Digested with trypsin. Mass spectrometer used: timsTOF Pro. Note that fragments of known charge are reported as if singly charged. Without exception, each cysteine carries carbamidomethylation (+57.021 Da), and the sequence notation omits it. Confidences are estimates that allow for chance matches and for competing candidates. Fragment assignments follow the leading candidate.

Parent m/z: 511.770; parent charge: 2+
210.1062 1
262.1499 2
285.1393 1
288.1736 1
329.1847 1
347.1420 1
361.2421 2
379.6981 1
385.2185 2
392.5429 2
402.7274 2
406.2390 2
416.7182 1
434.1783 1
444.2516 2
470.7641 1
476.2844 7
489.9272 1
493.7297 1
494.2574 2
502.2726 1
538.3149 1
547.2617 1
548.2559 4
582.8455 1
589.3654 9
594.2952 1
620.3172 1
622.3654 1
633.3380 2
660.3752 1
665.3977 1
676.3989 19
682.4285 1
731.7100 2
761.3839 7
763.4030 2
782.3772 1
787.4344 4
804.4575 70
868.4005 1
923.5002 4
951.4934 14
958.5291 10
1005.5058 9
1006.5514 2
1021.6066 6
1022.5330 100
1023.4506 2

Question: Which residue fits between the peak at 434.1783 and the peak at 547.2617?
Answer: Measured gap 113.0834 versus residue mass 113.0841: a match to leucine or isoleucine (L/I).

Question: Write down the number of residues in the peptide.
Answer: 8 amino acid residues.

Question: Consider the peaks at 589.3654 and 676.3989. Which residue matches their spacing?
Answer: Gap 87.0335: serine (S), residue mass 87.0320.

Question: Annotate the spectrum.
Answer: y2+ 262.1499, int. QSL 329.1847, b3+ 347.1420, y6++ 402.7274, b4+ 434.1783, y3+ 476.2844, b5+ 547.2617, y4+ 589.3654, y5+ 676.3989, b6+ 761.3839, y6-NH3+ 787.4344, y6+ 804.4575, y7+ 951.4934, p+ 1022.5330

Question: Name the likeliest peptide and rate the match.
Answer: AM[+15.9949]QSLK[+86.0368]SR
Estimated confidence: 90%

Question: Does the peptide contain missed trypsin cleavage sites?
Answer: No.

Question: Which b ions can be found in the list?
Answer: b3, b4, b5 and b6.

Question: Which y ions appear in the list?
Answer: y2, y3, y4, y5, y6 and y7.

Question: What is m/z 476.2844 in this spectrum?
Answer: The ion at m/z 476.2844 is y3+, corresponding to the last 3 residues (KSR), charge 1+.